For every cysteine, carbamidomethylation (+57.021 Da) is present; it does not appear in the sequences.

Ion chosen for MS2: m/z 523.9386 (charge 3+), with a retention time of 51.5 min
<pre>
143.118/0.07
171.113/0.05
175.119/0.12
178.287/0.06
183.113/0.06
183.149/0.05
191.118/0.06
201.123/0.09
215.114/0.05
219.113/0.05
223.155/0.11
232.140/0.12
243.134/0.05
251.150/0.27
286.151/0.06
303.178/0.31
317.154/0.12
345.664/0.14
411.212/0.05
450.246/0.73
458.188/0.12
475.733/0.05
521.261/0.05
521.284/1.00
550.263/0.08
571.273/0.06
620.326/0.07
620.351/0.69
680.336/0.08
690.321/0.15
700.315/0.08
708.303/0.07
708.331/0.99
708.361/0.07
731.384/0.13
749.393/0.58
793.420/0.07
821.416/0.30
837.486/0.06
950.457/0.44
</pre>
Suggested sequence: HLPSDTGIEVAFAGR
Certainty: near certain, 99%
Modified residues: none
Precursor error: -0.5 ppm
Bonds covered: 10 of 14
Protein match: Probable GTP-binding protein EngB (engB, Q8X8H0)
Precursor neutral mass: 1568.794 Da
Ions assigned:
<pre>
143.118/0.07 (internal-GI-CO)
171.113/0.05 (internal-GI)
175.119/0.12 (y1)
178.287/0.06 (?)
183.113/0.06 (?)
183.149/0.05 (?)
191.118/0.06 (internal-AF-CO)
201.123/0.09 (?)
215.114/0.05 (y2-NH3)
219.113/0.05 (internal-AF)
223.155/0.11 (a2)
232.140/0.12 (y2)
243.134/0.05 (internal-IE)
251.150/0.27 (b2)
286.151/0.06 (y3-NH3)
303.178/0.31 (y3)
317.154/0.12 (b6-H2O 2+)
345.664/0.14 (b7-H2O 2+)
411.212/0.05 (b8 2+)
450.246/0.73 (y4)
458.188/0.12 (internal-PSDTG)
475.733/0.05 (b9 2+)
521.261/0.05 (?)
521.284/1.00 (y5)
550.263/0.08 (b5)
571.273/0.06 (internal-PSDTGI)
620.326/0.07 (?)
620.351/0.69 (y6)
680.336/0.08 (a7)
690.321/0.15 (b7-H2O)
700.315/0.08 (?)
708.303/0.07 (?)
708.331/0.99 (b7)
708.361/0.07 (y14-NH3 2+)
731.384/0.13 (y7-H2O)
749.393/0.58 (y7)
793.420/0.07 (a8)
821.416/0.30 (b8)
837.486/0.06 (?)
950.457/0.44 (b9)
</pre>

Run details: The sample comes from Escherichia coli. Conditions of this sample: run type: fraction series; strain: K12; material: affinity pull-down eluate from cell lysate; genotype: SPA-tagged nusG; treatment: anti-FLAG pull-down, bait NusG; extract: sulfo-SDA crosslinked tryptic peptides, peptide size exclusion fraction; fraction: SEC fraction 10. For digestion, trypsin was used. For these measurements the instrument was Orbitrap Fusion Lumos.